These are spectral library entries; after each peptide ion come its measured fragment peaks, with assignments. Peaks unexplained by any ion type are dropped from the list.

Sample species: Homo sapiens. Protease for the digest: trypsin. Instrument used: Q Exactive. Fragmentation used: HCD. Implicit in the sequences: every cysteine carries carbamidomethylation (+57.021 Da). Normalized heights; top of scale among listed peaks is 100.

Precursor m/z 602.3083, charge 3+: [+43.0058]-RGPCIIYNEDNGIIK
<peaks>
200.115 = 8 = b1
257.137 = 6 = b2
257.613 = 10 = b4++
260.197 = 20 = y2
287.099 = 13 = int(DNG)
337.162 = 6 = b3-NH3
400.186 = 6 = int(DNGI)
430.303 = 8 = y4
486.227 = 9 = a4
497.196 = 10 = b4-NH3
514.220 = 83 = b4
544.348 = 17 = y5
599.311 = 83 = a5
610.281 = 10 = b5-NH3
627.306 = 100 = b5
659.367 = 11 = y6
712.398 = 42 = a6
723.365 = 12 = b6-NH3
740.393 = 39 = b6
788.418 = 14 = y7
902.459 = 31 = y8
1048.502 = 10 = y9-NH3
1065.525 = 34 = y9
</peaks>
Confidence in the match: 0.90